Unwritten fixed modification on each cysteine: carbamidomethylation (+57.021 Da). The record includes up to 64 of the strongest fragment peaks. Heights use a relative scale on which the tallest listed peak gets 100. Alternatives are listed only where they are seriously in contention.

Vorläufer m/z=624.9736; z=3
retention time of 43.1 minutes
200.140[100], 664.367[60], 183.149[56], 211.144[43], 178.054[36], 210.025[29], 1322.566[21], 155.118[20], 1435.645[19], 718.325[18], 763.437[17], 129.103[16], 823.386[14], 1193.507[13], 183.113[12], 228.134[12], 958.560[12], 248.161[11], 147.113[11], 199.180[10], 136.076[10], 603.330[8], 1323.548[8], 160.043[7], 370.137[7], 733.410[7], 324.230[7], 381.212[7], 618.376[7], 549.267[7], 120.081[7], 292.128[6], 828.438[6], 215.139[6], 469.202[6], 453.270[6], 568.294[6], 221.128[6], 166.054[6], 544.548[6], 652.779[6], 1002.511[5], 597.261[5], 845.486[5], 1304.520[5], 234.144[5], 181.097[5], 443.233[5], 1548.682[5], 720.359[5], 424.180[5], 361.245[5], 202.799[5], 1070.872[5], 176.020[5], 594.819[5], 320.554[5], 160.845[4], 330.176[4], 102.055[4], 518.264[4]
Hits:
1. NIPIIEDDDDDEKITK: 99%
Modified residues: none
Molecular formula: C79H129N19O33
Calculated monoisotopic mass: 1871.9000 Da
Precursor error: -0.6 ppm
Explained intensity: 38%
Measured neutral mass: 1871.899 Da
Peak annotations: 102.055 [imm(E)], 129.103 [y1-H2O], 147.113 [y1], 200.140 [a2], 228.134 [b2], 248.161 [y2], 324.230 [int. IPI], 361.245 [y3], 453.270 [int. PIIE], 549.267 [y14^3], 568.294 [int. PIIED], 597.261 [y10^2], 618.376 [y5], 652.779 [y11-H2O^2], 718.325 [y12^2], 733.410 [y6], 823.386 [y14^2], 1193.507 [y10], 1322.566 [y11], 1435.645 [y12]

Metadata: Protease used: trypsin. Setup: Q Exactive, HCD.